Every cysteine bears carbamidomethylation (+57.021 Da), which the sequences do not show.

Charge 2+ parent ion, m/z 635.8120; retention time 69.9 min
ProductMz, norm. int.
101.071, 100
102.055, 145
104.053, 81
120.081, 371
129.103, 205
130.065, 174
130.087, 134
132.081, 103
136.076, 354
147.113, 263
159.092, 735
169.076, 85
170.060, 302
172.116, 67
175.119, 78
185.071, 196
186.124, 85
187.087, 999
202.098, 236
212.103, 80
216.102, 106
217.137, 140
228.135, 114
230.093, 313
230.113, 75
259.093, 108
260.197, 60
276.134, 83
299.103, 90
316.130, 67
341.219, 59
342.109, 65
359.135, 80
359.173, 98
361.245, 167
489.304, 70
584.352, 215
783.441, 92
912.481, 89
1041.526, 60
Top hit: (carb)-WEEFFQTLK - high
Calculated monoisotopic mass: 1269.6030 Da; Error: +5.1 ppm; Intensity explained: 45%; Backbone bonds with an ion: 7 of 8; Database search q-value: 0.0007; Precursor neutral mass: 1269.609 Da; Order taken from the database: none
Fragment annotation:
147.113: y1
260.197: y2
361.245: y3
489.304: y4
783.441: y6
912.481: y7
1041.526: y8
230.093: b1
359.135: b2
129.103: y1-H2O
130.087: y1-NH3
202.098: a1
101.071: immonium Q
102.055: immonium E
120.081: immonium F
159.092: immonium W

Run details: Enzyme: trypsin. Note that the data were acquired on Q Exactive with HCD fragmentation.